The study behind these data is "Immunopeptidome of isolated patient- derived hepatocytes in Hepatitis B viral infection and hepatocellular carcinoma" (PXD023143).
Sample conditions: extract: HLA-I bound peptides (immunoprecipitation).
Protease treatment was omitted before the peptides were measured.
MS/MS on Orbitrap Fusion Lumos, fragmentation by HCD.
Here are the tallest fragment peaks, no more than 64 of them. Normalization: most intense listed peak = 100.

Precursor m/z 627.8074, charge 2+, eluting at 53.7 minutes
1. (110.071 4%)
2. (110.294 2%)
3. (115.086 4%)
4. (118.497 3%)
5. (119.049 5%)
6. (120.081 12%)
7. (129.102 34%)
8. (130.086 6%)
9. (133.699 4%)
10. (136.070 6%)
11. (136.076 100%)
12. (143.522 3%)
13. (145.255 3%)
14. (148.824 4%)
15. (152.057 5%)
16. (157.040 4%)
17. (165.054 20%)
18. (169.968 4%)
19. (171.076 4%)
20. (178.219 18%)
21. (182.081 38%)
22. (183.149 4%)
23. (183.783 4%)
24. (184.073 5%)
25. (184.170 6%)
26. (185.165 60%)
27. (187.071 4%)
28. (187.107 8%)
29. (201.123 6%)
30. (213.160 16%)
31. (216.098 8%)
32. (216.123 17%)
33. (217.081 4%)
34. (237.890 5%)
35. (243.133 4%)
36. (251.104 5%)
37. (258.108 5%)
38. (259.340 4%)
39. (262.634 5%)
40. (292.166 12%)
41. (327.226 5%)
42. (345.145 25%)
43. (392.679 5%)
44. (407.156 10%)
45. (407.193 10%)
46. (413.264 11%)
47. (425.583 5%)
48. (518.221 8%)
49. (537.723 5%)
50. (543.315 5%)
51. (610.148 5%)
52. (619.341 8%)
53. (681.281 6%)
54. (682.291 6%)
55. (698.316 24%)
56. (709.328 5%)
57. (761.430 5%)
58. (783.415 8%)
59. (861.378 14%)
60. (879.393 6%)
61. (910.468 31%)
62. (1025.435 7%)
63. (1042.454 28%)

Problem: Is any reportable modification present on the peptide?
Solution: The answer is no.

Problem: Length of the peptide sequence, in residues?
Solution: The peptide has 9 residues.

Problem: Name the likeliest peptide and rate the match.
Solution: VIYKDYQYY
Confidence: 98%
Close rivals: none close

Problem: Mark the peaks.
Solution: Y immonium = 136.08; y1 = 182.08; a2 = 185.17; b2 = 213.16; int(YK) = 292.17; y2 = 345.15; int(DYQ) = 407.16; int(YKD) = 407.19; b5 = 619.34; y6-H2O = 861.38; y6 = 879.39; b7 = 910.47; y7-NH3 = 1025.44; y7 = 1042.45

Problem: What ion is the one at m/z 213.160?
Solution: The peak at m/z 213.160 is assigned to b2, which represents the first 2 residues (VI), charge 1+.

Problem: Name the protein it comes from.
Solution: Macrophage mannose receptor 1 (MRC1, P22897), residues 805 to 813.

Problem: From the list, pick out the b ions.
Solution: b2, b5 and b7.

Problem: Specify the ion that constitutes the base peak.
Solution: Ion Y immonium is the peak at m/z 136.076: the immonium ion of tyrosine.